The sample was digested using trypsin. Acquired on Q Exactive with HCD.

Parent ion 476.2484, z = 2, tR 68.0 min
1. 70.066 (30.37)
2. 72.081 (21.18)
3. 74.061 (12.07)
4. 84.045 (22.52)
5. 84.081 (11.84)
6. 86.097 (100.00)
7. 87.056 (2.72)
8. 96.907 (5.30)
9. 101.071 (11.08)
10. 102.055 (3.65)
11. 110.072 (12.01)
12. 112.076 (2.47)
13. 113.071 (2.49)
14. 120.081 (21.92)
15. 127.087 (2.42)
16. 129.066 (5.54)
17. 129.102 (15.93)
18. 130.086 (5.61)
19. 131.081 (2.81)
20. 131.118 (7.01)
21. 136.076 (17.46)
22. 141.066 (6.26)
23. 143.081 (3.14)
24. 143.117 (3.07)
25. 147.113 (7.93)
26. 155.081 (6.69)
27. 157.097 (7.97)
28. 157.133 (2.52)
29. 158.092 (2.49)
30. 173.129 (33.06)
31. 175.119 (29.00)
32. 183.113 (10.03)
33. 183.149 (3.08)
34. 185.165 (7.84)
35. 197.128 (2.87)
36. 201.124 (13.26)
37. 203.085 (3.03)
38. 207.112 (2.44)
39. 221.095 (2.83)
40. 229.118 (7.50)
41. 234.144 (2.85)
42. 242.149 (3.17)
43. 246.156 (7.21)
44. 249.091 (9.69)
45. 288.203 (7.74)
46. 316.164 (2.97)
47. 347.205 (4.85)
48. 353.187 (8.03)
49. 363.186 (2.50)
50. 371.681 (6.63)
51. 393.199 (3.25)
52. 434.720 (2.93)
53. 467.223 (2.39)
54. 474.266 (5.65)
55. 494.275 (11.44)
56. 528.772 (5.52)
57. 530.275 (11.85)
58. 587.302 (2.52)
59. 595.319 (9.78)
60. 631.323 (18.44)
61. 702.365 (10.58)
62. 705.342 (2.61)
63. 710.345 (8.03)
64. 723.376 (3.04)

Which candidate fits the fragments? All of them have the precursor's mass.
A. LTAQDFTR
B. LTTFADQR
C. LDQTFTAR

C. Matched b and y fragment ions: 1 for A, 1 for B and 7 for C.

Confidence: very high, 99%
Annotated peaks: y(1)+ at 175.119 | y(2)+ at 246.156 | y(3)+ at 347.205 | y(4)+ at 494.275 | y(5)+ at 595.319 | y(6)+ at 723.376 | b(2)+ at 229.118 | y(1)-NH3+ at 158.092 | y(6)-H2O++ at 353.187 | a(2)+ at 201.124 | immonium T at 74.061 | immonium Q-NH3 at 84.045 | immonium L/I at 86.097 | immonium Q at 101.071 | immonium F at 120.081